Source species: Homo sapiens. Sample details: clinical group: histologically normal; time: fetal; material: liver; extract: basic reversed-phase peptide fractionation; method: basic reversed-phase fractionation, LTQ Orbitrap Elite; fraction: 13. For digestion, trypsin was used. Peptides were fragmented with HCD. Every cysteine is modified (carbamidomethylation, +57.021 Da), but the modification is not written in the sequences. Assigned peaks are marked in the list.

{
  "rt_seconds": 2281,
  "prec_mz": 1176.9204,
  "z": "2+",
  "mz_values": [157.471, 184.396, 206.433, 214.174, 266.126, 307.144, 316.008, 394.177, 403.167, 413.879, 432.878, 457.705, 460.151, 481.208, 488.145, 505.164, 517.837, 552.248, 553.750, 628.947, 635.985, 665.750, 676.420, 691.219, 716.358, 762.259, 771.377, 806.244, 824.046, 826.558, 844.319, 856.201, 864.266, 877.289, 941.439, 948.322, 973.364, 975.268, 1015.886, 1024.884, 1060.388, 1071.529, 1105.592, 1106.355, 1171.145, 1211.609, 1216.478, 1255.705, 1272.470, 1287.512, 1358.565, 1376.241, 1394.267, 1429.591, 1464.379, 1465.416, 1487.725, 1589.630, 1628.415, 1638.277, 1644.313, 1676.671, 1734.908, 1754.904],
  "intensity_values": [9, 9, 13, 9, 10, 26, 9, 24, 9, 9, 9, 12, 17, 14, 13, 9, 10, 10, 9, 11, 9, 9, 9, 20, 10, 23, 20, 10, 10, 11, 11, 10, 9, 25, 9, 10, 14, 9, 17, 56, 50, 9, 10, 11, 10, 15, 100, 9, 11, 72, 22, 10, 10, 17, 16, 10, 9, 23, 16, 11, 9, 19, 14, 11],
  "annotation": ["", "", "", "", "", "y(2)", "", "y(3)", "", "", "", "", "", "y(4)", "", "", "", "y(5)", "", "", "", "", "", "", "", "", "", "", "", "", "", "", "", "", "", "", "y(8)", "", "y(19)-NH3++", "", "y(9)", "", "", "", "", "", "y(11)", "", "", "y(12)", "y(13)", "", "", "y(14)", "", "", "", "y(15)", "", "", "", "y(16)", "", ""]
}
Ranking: {"(+43.01)-M(+15.99)DPNCSCAAAGVSCTCASSCK": "99%"}
Mods: carbamylation on the N-terminus and oxidation on M1; Molecular formula: C85H141N29O37S6; Calculated mass: 2351.8367 Da; Explained intensity: 39%; Bonds covered: 12 of 20; Species: Homo sapiens